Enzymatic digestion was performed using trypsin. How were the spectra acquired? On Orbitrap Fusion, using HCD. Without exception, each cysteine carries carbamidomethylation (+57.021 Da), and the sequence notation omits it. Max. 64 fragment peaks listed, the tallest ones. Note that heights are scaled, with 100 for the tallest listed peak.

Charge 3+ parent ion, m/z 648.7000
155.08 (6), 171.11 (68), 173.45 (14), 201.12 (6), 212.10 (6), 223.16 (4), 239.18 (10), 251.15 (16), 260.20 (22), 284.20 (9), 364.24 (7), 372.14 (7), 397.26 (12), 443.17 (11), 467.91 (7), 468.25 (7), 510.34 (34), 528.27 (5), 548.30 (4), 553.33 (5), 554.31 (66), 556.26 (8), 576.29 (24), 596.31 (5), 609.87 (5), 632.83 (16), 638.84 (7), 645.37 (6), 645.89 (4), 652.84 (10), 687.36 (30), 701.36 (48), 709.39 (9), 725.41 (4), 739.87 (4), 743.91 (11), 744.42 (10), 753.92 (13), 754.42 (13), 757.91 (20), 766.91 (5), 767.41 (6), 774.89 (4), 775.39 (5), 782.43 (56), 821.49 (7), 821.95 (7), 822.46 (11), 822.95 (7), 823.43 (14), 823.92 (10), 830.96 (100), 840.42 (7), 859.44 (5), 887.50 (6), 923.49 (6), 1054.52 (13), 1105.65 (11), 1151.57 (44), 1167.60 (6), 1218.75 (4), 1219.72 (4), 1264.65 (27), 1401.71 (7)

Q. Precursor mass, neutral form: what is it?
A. That works out to 1943.078 Da: (m/z − 1.00728) × 3.

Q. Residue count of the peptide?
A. The peptide has 19 residues.

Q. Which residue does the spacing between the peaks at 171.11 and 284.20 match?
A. The step is 113.09; leucine or isoleucine (L/I) has residue mass 113.08 and matches it.

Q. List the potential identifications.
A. VALPGGCAIGARPVDLHLK [99%]

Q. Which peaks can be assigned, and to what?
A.
m/z 171.11: b2
m/z 212.10: internal PGG
m/z 260.20: y2
m/z 284.20: b3
m/z 364.24: internal LHL
m/z 372.14: internal PGGC
m/z 397.26: y3
m/z 443.17: internal PGGCA
m/z 510.34: y4
m/z 553.33: y10^2
m/z 554.31: y16^3
m/z 609.87: y11^2
m/z 725.41: y13^2
m/z 753.92: y14^2
m/z 754.42: y14^2 13C
m/z 782.43: y15^2
m/z 821.49: y7
m/z 821.95: y16-18^2
m/z 830.96: y16^2
m/z 887.50: y17^2
m/z 1105.65: y10
m/z 1218.75: y11